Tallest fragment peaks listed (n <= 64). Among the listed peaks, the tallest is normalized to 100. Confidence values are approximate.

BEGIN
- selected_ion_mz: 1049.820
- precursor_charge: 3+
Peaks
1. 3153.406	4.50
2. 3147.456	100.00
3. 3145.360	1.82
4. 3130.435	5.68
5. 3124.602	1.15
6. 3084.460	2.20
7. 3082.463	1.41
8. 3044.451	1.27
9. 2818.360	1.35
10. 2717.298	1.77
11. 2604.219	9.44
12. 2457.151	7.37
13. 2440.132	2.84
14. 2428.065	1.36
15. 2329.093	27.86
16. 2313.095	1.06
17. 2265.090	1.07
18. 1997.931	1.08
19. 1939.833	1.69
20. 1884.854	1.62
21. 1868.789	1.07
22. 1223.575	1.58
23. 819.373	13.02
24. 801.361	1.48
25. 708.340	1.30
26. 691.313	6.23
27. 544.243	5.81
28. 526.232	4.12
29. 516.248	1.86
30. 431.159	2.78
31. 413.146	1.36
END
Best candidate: CPETLFQPSFIGM(+15.99)ESAGIHETTYNSIMK, probability 85%
Mods: oxidation on M13; Calculated monoisotopic mass: 3146.4399 Da; Intensity explained: 89%; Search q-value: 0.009; Stretches of unproven order: P2-E3, P8-F10, G12-I18, H19-K28
Peak assignments: 413.146 -> b4-H2O, 431.159 -> b4, 516.248 -> a5, 526.232 -> b5-H2O, 544.243 -> b5, 691.313 -> b6, 801.361 -> b7-H2O, 819.373 -> b7, 1223.575 -> y10, 1884.854 -> y17, 1997.931 -> y18, 2265.090 -> y21-CH4SO, 2329.093 -> y21, 2440.132 -> y22-NH3, 2457.151 -> y22, 2604.219 -> y23, 2717.298 -> y24, 2818.360 -> y25, 3044.451 -> y27, 3147.456 -> p

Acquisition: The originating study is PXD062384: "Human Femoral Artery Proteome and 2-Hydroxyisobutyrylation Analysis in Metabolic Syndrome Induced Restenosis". Species sampled: Homo sapiens. The digest was prepared with trypsin. Mass spectrometer used: timsTOF Pro. Processing: isotope clusters collapsed and converted to charge 1; other peaks left as measured.